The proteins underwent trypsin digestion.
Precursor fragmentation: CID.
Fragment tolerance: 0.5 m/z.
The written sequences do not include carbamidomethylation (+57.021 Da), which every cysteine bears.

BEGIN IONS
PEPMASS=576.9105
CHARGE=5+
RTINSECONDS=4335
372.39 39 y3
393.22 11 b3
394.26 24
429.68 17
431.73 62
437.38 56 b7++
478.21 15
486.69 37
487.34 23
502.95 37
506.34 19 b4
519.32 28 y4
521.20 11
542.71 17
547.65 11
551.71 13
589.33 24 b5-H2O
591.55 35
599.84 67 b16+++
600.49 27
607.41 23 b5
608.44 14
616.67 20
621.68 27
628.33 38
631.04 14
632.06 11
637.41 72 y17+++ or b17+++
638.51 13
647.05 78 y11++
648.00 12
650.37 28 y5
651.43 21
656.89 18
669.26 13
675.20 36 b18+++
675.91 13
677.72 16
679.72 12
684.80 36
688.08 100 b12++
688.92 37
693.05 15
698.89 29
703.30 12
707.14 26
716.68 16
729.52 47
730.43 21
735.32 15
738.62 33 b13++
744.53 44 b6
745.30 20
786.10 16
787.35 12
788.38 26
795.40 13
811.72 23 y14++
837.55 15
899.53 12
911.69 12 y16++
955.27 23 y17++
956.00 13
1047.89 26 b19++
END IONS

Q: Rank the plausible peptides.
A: {"RVHITHEVSSLDTLHALIAHMFPQK": "99%"}

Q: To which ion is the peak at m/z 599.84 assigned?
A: The ion b16+++ gives the peak at m/z 599.84; it corresponds to the first 16 residues (RVHITHEVSSLDTLHA), charge 3+.

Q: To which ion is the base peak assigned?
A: m/z 688.08 corresponds to b12++, i.e. the first 12 residues (RVHITHEVSSLD), charge 2+.

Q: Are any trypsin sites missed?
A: The peptide has 1, after R1.